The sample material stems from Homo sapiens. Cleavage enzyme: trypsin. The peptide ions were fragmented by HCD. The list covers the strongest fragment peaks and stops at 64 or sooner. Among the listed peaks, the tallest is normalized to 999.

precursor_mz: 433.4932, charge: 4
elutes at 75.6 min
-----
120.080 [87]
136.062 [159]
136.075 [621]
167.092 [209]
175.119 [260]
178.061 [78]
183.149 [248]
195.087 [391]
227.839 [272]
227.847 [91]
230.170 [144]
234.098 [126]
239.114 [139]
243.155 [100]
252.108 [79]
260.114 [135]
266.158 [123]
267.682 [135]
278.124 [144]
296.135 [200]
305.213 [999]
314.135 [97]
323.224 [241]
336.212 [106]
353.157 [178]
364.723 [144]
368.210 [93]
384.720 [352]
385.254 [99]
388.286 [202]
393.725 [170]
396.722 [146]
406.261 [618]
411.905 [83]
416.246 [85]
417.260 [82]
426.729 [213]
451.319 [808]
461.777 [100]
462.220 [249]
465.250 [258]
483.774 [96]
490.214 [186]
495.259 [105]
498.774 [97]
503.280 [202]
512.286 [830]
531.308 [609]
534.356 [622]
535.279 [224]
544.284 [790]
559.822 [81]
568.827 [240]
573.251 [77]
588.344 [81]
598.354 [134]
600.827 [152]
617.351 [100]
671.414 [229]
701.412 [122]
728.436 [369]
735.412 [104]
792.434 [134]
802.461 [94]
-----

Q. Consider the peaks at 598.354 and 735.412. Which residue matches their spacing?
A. The gap equals 137.058 and corresponds to histidine (H), which has a residue mass of 137.059.

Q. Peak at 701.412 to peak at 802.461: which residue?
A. The separation is 101.049, consistent with threonine (T) at residue mass 101.048.

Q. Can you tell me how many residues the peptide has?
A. Residues: 10.

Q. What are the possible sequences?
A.
1. [+304.2071]-EPLGTHGHM[+15.9949]K[+304.2071]	0.99

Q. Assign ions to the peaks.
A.
| m/z | ion |
|---|---|
| 278.124 | internal GTH-H2O |
| 296.135 | internal GTH |
| 305.213 | tag ion |
| 336.212 | y3-CH4SO++ |
| 353.157 | internal GTHG |
| 364.723 | y4-CH4SO++ |
| 368.210 | y3++ |
| 396.722 | y4++ |
| 406.261 | a1 |
| 451.319 | y1 |
| 465.250 | y5++ |
| 498.774 | b7++ |
| 512.286 | y7-CH4SO++ |
| 531.308 | b2 |
| 534.356 | y2-CH4SO |
| 535.279 | y7-H2O++ |
| 544.284 | y7++ |
| 568.827 | y8-CH4SO++ |
| 598.354 | y2 |
| 600.827 | y8++ |
| 671.414 | y3-CH4SO |
| 701.412 | b4 |
| 728.436 | y4-CH4SO |
| 735.412 | y3 |
| 792.434 | y4 |
| 802.461 | b5 |